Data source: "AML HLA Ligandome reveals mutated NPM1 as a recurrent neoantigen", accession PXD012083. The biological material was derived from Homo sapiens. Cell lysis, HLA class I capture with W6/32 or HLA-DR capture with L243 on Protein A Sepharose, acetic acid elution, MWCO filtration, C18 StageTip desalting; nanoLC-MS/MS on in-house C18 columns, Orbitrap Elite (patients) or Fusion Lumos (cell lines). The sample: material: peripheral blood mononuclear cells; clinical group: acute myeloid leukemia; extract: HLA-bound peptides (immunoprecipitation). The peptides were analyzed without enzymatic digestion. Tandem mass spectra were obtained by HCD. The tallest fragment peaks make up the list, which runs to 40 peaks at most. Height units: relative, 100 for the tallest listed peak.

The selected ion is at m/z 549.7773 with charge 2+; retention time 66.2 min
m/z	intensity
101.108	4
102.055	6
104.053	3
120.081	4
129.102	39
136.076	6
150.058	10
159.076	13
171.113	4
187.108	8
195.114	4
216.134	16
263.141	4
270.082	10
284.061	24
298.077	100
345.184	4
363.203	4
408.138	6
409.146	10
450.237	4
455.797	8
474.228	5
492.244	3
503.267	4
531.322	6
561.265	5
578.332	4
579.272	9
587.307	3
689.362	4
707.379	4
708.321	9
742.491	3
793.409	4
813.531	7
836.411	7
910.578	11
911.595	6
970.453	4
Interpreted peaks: 150.058 = y1 +M, 263.141 = y2 +L, 970.453 = y8, 216.134 = b2 +KS, 363.203 = b3 +F, 450.237 = b4 +S, 578.332 = b5 +K, 707.379 = b6 +E, 836.411 = b7 +E, 689.362 = b6-H2O, 345.184 = b6-H2O(2+), 101.108 = a1, 102.055 = imm(E), 104.053 = imm(M), 120.081 = imm(F)
First choice: KSFSKEELM
Confidence: confident, 99%
Competing matches: nothing close
Mods: none
Calculated mass: 1097.5427 Da
Intensity explained: 21%
Cleavages seen: 8 of 8
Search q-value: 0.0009
Protein: Nucleolar protein 56 (NOP56, O00567)
Organism: Homo sapiens
Stretches of unproven order: none